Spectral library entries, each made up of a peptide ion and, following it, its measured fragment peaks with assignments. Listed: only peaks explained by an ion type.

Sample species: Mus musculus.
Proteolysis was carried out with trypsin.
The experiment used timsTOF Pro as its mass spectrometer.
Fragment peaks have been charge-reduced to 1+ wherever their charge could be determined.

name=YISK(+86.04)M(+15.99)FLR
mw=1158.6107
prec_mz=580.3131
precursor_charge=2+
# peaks
249.16 59 <a2>
435.27 23 <y3>
498.78 20 <y7++>
582.31 82 <y4>
796.44 64 <y5>
819.47 104 <y6-CH4SO>
865.46 31 <y6-H2O>
883.47 889 <y6>
996.56 32 <y7>
1159.63 1000 <parent>
$$$$
Est. probability: 0.90

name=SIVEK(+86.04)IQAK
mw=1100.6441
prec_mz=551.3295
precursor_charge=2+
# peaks
300.19 27 <b3>
346.21 29 <y3>
429.23 32 <b4>
443.25 37 <internal VEK(+86.04)>
459.29 91 <y4>
556.33 14 <internal IVEK(+86.04)>
625.36 18 <b5-H2O>
643.36 49 <b5>
673.42 219 <y5>
756.45 33 <b6>
784.45 41 <y6-H2O>
802.47 477 <y6>
883.53 18 <y7-H2O>
884.51 29 <b7>
901.54 1000 <y7>
955.55 31 <b8>
1014.62 30 <y8>
1101.65 434 <parent>
$$$$
Est. probability: 0.90

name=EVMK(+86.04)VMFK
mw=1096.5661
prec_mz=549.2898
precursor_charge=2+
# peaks
201.12 21 <a2>
229.12 12 <b2>
294.18 74 <y2>
342.15 17 <b3-H2O>
346.18 23 <internal MK(+86.04)>
369.72 14 <y5++>
425.22 232 <y3>
445.25 25 <internal VMK(+86.04)>
524.29 432 <y4>
556.28 272 <b4-H2O>
576.29 29 <internal MK(+86.04)VM>
655.35 187 <b5-H2O>
673.36 26 <b5>
738.42 448 <y5>
786.39 69 <b6-H2O>
804.40 27 <b6>
869.46 1000 <y6>
933.46 11 <b7-H2O>
968.53 47 <y7>
1097.57 239 <parent>
$$$$
Est. probability: 0.90